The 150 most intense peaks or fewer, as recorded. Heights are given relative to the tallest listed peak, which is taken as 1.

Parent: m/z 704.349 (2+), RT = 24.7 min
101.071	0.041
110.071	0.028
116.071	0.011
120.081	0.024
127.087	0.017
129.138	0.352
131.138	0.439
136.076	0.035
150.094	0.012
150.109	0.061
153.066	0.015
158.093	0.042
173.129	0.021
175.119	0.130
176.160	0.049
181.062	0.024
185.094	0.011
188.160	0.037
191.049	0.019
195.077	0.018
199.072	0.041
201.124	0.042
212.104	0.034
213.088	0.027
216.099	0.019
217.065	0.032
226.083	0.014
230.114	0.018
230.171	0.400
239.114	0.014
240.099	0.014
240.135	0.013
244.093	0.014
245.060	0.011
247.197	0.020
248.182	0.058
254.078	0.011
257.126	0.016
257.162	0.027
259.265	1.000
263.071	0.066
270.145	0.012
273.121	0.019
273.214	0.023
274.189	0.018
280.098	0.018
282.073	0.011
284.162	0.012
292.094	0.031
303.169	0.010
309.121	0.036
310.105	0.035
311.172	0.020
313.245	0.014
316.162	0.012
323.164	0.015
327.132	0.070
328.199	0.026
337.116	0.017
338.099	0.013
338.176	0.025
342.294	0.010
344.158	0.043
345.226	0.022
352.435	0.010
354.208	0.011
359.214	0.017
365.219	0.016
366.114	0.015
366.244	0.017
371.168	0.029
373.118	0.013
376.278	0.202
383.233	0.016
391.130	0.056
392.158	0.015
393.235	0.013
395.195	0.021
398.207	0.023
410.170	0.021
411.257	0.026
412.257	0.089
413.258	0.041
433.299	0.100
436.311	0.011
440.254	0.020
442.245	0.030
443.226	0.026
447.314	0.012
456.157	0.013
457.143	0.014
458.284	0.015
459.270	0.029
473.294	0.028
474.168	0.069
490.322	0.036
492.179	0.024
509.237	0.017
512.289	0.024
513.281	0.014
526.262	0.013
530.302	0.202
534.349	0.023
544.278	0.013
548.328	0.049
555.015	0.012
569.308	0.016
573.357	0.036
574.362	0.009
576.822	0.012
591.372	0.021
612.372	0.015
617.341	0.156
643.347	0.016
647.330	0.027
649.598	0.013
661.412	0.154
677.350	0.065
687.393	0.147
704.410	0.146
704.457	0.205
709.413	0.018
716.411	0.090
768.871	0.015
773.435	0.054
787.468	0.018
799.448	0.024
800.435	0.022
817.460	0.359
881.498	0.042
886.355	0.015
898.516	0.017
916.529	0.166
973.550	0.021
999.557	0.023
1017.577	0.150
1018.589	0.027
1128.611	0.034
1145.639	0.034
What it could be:
* M(+15.99)DQTVTVSANAVR [confident, 99%]
Mods: oxidation on M1; Molecular formula: C56H98N18O22S; Share of listed intensity explained: 39%; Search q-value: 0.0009; Protein: D-alanyl-D-alanine carboxypeptidase DacB (dacB, P35150); Organism: Bacillus subtilis; Measured neutral mass: 1406.683 Da
Fragment ions:
* 101.071 = Q immonium
* 129.138 = reporter
* 131.138 = reporter
* 158.093 = y1-NH3
* 175.119 = y1
* 199.072 = b2-CH4SO
* 245.060 = b2-H2O
* 257.126 = internal ANA
* 257.162 = y2-NH3
* 263.071 = b2
* 273.121 = internal SAN
* 274.189 = y2
* 327.132 = b3-CH4SO
* 328.199 = y3-NH3
* 344.158 = internal SANA
* 345.226 = y3
* 373.118 = b3-H2O
* 391.130 = b3
* 442.245 = y4-NH3
* 459.270 = y4
* 474.168 = b4-H2O
* 492.179 = b4
* 513.281 = y5-NH3
* 530.302 = y5
* 617.341 = y6
* 716.411 = y7
* 799.448 = y8-H2O
* 800.435 = y8-NH3
* 817.460 = y8
* 898.516 = y9-H2O
* 916.529 = y9
* 999.557 = y10-H2O
* 1017.577 = y10
* 1018.589 = y10 iso1
* 1128.611 = y11-NH3
* 1145.639 = y11

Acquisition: Derived from Bacillus subtilis PY79. Recorded for this sample: strain: PY79; material: mature spores; extract: high pH reversed-phase peptide fraction; fraction: 1. Digestion: trypsin. Instrument: Orbitrap Fusion.